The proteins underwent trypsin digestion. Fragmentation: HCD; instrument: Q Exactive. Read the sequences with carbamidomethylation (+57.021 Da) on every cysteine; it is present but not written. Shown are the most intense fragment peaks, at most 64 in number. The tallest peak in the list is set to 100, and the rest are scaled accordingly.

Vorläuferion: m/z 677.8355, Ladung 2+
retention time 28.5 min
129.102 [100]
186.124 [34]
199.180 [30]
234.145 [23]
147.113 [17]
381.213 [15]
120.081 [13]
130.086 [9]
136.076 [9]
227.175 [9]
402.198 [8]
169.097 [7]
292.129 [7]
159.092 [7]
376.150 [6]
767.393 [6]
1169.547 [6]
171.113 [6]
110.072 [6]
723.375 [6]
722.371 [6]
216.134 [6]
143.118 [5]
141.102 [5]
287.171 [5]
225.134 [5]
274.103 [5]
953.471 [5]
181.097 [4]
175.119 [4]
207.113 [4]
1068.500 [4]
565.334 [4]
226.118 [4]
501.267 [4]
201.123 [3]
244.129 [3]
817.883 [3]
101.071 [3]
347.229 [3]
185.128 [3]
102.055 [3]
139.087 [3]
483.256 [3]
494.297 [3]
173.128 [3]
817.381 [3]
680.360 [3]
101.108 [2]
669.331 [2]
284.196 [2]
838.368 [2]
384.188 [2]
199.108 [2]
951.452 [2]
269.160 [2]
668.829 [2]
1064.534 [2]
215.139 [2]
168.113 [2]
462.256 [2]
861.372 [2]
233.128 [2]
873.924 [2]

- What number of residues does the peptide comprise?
  Number of residues: 12.

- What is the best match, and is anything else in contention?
  GKTDWSDAIFSK
Estimated confidence: 0.99
Alternative assignments: n/a

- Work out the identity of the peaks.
  K immonium 101.108; F immonium 120.081; y1-H2O 129.102; y1-NH3 130.086; y1 147.113; W immonium 159.092; b2-H2O 168.113; b2-NH3 169.097; int(AI) 185.128; b2 186.124; y2-H2O 216.134; y2 234.145; b3-H2O 269.160; int(SDA) 274.103; b3 287.171; y3 381.213; b4-H2O 384.188; b4 402.198; y4 494.297; y5 565.334; precursor-H2O++ 668.829; precursor-H2O++ M+1 669.331; y6 680.360; y7 767.393; b8 861.372; y8 953.471; y9 1068.500; y10 1169.547